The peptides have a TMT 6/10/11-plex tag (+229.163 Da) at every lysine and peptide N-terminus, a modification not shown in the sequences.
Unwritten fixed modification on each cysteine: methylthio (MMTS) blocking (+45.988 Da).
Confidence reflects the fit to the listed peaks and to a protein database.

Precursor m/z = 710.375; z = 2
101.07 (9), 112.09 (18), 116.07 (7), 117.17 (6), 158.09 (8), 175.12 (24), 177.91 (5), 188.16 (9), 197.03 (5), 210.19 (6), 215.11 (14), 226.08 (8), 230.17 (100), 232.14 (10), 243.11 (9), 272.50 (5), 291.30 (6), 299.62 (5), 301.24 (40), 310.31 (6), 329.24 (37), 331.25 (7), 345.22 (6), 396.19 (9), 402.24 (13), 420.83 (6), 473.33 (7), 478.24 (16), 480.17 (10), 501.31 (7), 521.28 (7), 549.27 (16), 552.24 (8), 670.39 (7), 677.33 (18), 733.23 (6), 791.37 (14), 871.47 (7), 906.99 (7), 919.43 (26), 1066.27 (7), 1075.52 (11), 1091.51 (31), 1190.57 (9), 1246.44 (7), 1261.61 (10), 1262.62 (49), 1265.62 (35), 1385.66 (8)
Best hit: VCAQNQVGIGR [99%]
Modified residues: only the fixed ones
Formula: C55[13C]4H103N18[15N]O17S2
Calculated mass: 1418.7325 Da
Measured neutral mass: 1418.735 Da
Matched peaks:
101.07	immonium Q
112.09	immonium R-17
158.09	y_1-17
175.12	y_1
215.11	y_2-17
230.17	tag ion
232.14	y_2
243.11	int. QN
301.24	a_1
329.24	b_1
345.22	y_3
402.24	y_4
478.24	b_2
501.31	y_5
521.28	a_3
549.27	b_3
677.33	b_4
791.37	b_5
871.47	y_8
919.43	b_6
1075.52	b_8
1091.51	y_10

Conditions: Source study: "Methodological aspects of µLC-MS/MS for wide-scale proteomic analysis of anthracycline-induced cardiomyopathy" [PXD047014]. Organism: Oryctolagus cuniculus. Conditions of this sample: strain: New Zealand White; material: left ventricular myocardium; tmt channels: daunorubicin-treated and saline control, 3 animals each. Protein cleavage by trypsin. Run on Q Exactive, fragmented with HCD.